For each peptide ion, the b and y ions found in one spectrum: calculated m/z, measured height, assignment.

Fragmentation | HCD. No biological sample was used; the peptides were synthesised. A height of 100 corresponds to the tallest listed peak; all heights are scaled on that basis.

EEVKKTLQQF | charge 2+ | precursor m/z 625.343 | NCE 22
{991.59, 16} y8
{956.54, 41} b8
{892.53, 27} y7
{828.48, 15} b7
{764.43, 27} y6
{715.40, 7} b6
{636.34, 10} y5
{614.35, 11} b5
{560.82, 28} y9++
{542.80, 75} b9++
{535.29, 5} y4
{496.30, 100} y8++
{486.26, 4} b4
{478.77, 7} b8++
{446.77, 5} y7++
{422.20, 11} y3
{358.16, 18} b3
{294.14, 45} y2
{259.09, 39} b2
{166.09, 5} y1

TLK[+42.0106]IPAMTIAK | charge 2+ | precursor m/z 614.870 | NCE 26
{1014.60, 30} y9
{844.50, 34} y8
{731.41, 100} y7
{634.36, 1} y6
{564.35, 4} y10++
{507.80, 12} y9++
{498.33, 12} b4
{432.28, 1} y4
{385.24, 47} b3
{366.21, 1} y7++
{218.15, 1} y2
{215.14, 10} b2

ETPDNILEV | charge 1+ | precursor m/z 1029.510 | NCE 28
{912.43, 34} b8
{799.42, 100} y7
{783.39, 49} b7
{670.30, 98} b6
{557.22, 21} b5
{231.10, 7} b2

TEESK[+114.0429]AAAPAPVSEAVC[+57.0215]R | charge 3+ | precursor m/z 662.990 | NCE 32
{1298.65, 3} y13
{1227.61, 4} y12
{1156.58, 5} y11
{1085.54, 35} y10
{1070.51, 12} b10
{999.47, 3} b9
{988.49, 16} y9
{917.45, 100} y8
{902.42, 20} b8
{831.38, 8} b7
{820.40, 26} y7
{760.35, 5} b6
{721.33, 100} y6
{689.31, 2} b5
{634.30, 14} y5
{578.79, 2} y11++
{543.27, 9} y10++
{505.26, 19} y4
{500.24, 5} b9++
{459.23, 43} y8++
{434.22, 6} y3
{360.14, 5} b3
{335.15, 5} y2
{231.10, 21} b2
{175.12, 5} y1

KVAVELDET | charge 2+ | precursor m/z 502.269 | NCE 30
{884.47, 42} b8
{755.43, 74} b7
{640.40, 29} b6
{606.26, 3} y5
{527.32, 34} b5
{477.22, 2} y4
{398.28, 30} b4
{378.22, 1} b7++
{364.14, 5} y3
{320.71, 1} b6++
{299.21, 12} b3
{264.16, 2} b5++
{249.11, 10} y2
{228.17, 9} b2
{120.07, 100} y1

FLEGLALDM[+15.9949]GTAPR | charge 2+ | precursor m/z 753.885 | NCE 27
{1246.61, 37} y12
{1235.60, 2} b12
{1164.56, 3} b11
{1117.57, 43} y11
{1060.55, 13} y10
{1006.49, 1} b9
{947.46, 100} y9
{876.42, 69} y8
{859.46, 3} b8
{763.34, 63} y7
{744.43, 6} b7
{680.35, 6} y13++
{648.31, 24} y6
{631.34, 21} b6
{623.81, 21} y12++
{560.31, 18} b5
{559.29, 4} y11++
{530.78, 3} y10++
{501.28, 19} y5
{474.23, 6} y9++
{447.22, 32} b4
{444.26, 6} y4
{438.72, 3} y8++
{390.20, 21} b3
{343.21, 30} y3
{272.17, 43} y2
{261.16, 77} b2
{175.12, 4} y1

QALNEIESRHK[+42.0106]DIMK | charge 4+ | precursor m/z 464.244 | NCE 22
{771.39, 7} y12++
{714.37, 5} y11++
{649.85, 21} y10++
{593.31, 100} y9++
{575.97, 8} y14+++
{569.95, 4} b14+++
{556.27, 21} b5
{552.29, 27} y13+++
{528.78, 14} y8++
{514.60, 32} y12+++
{476.58, 10} y11+++
{433.57, 12} y10+++
{427.23, 2} b4
{395.87, 4} y9+++
{391.24, 1} y3
{352.86, 1} y8+++
{338.69, 2} y5++
{278.15, 1} y2
{147.11, 8} y1

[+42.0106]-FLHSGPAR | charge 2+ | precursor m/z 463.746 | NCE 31
{752.37, 2} b7
{737.41, 9} y7
{624.32, 59} y6
{584.28, 3} b5
{527.26, 7} b4
{487.26, 100} y5
{440.23, 17} b3
{400.23, 38} y4
{369.21, 28} y7++
{343.21, 3} y3
{312.66, 71} y6++
{303.17, 3} b2
{175.12, 19} y1

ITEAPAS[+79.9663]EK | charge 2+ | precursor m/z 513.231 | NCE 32
{912.37, 71} y8
{811.32, 17} y7
{682.28, 63} y6
{611.24, 90} y5
{456.69, 6} y8++
{443.15, 9} y3
{415.22, 11} b4
{344.18, 16} b3
{306.13, 20} y5++
{276.16, 7} y2
{215.14, 100} b2
{147.11, 4} y1

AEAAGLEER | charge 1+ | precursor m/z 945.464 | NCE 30
{771.35, 6} b8
{745.38, 100} y7
{674.35, 10} y6
{642.31, 10} b7
{603.31, 8} y5
{546.29, 5} y4
{513.27, 17} b6
{433.20, 5} y3
{400.18, 17} b5
{343.16, 3} b4
{304.16, 84} y2
{272.12, 18} b3
{201.09, 7} b2
{175.12, 73} y1

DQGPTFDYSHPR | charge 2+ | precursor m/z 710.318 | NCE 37
{1176.54, 44} y10
{1119.52, 27} y9
{1022.47, 38} y8
{921.42, 58} y7
{774.35, 71} y6
{659.33, 100} y5
{588.78, 2} y10++
{560.26, 8} y9++
{511.74, 2} y8++
{496.26, 30} y4
{461.21, 14} y7++
{409.23, 21} y3
{387.68, 2} y6++
{301.11, 13} b3
{272.17, 83} y2
{244.09, 39} b2
{175.12, 19} y1

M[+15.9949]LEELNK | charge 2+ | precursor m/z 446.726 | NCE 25
{745.41, 27} y6
{632.33, 100} y5
{519.21, 10} b4
{503.28, 25} y4
{390.17, 13} b3
{374.24, 15} y3
{261.16, 19} y2
{261.13, 23} b2
{147.11, 13} y1

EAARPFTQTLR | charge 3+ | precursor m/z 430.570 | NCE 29
{862.48, 14} y7
{773.39, 4} b7
{765.43, 8} y6
{672.35, 4} b6
{618.36, 41} y5
{580.83, 29} y10++
{545.31, 55} y9++
{517.31, 80} y4
{509.79, 12} y8++
{431.74, 4} y7++
{389.25, 100} y3
{288.20, 24} y2
{201.09, 4} b2
{175.12, 43} y1